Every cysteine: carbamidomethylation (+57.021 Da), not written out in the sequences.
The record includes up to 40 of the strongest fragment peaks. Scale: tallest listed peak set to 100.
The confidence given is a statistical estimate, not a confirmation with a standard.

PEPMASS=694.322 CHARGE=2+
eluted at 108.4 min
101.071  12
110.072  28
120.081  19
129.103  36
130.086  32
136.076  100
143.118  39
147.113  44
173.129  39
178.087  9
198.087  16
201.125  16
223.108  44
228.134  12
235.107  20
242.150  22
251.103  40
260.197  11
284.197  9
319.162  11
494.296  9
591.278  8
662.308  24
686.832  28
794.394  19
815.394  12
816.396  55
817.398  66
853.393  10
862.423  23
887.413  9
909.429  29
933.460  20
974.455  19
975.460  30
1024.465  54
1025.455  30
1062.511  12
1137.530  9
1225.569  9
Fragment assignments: {"y1 +K": 147.11, "y2 +L": 260.20, "y4 +YA": 494.30, "y7 +DAN": 794.39, "y8 +N[+0.9840]": 909.43, "y9 +D": 1024.47, "y10 +I": 1137.53, "b2 +YS": 251.10, "y1-18": 129.10, "y1-17": 130.09, "a2": 223.11, "imm(Y)": 136.08}
Top candidate: YSIDN[+0.9840]DANYALK
Confidence in the match: 0.90
Also possible: YSIDNDAN[+0.9840]YALK, 0.05
The site of the modification is ambiguous.
Modifications: deamidation on N5
Elemental formula: C61H90N14O23
Share of listed intensity explained: 41%
Cleavages seen: 7 of 11
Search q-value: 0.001
From protein: Tol-Pal system protein TolB (tolB, O25751)
Protein positions: 37-48
Observed mass: 1386.629 Da
Residues whose order the peaks leave open: Y1-S2, D6-N8, Y9-A10

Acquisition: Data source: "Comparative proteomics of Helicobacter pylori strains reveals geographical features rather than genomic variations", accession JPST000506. Sample conditions: organism: Helicobacter pylori. Digest: trypsin.